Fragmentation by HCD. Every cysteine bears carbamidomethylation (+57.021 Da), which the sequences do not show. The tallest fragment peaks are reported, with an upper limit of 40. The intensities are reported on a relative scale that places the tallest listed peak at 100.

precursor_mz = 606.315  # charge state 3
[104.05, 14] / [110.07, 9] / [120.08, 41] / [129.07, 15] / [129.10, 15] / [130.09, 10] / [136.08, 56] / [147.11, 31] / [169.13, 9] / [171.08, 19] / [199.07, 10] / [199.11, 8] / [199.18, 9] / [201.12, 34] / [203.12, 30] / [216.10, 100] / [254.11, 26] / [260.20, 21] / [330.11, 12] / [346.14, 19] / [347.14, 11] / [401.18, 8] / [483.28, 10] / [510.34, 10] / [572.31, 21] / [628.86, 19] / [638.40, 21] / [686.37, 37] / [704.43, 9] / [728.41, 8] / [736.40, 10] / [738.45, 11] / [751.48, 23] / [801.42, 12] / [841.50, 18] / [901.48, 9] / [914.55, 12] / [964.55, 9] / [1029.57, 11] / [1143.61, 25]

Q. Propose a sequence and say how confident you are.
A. TNMVDLNDYLQHILK
Est. probability: 0.99

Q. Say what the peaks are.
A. 104.05: imm. M, 110.07: imm. H, 129.10: y1-H2O, 130.09: y1-NH3, 136.08: imm. Y, 147.11: y1, 199.07: b2-NH3, 216.10: b2, 260.20: y2, 330.11: b3-NH3, 346.14: MVD internal, 347.14: b3, 510.34: y4, 572.31: y9++, 628.86: y10++, 638.40: y5, 686.37: y11++, 751.48: y6, 801.42: y13++, 914.55: y7, 1029.57: y8, 1143.61: y9

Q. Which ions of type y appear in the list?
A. y1, y2, y4, y5, y6, y7, y8, y9, y10, y11 and y13.